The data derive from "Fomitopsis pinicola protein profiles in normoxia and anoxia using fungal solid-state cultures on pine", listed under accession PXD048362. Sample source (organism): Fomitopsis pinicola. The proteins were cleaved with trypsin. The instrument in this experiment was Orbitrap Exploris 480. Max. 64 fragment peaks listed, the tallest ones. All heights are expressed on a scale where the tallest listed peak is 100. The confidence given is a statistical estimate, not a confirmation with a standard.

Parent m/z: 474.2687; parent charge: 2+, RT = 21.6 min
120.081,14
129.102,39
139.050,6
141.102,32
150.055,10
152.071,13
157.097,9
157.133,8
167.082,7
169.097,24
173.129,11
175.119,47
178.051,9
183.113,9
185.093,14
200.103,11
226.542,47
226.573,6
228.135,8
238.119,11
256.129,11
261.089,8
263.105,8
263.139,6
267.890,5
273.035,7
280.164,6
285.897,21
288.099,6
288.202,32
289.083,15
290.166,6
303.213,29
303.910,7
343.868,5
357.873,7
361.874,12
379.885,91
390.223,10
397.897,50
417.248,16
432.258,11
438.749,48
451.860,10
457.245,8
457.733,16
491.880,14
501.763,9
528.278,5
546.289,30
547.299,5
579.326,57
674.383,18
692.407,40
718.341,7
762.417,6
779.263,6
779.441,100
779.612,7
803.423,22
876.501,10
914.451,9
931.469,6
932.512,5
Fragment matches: 175.119 y1 +R, 303.213 y2 +K, 432.258 y3 +E, 579.326 y4 +F, 290.166 y4^2, 692.407 y5 +I, 779.441 y6 +S, 390.223 y6^2, 876.501 y7 +P, 438.749 y7^2, 169.097 b2 +AP, 256.129 b3 +S, 762.417 y6-NH3, 238.119 b3-H2O, 141.102 a2, 228.135 a3, 157.097 internal PS-CO, 167.082 internal PS-H2O, 185.093 internal PS, 120.081 immonium F
Top candidate: APSIFEKR
ID confidence: firm, 99%
Other candidates: none
Calculated mass: 946.5236 Da
Backbone bonds with an ion: 7 of 7
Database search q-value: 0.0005
Order not fixed by the main ion series: none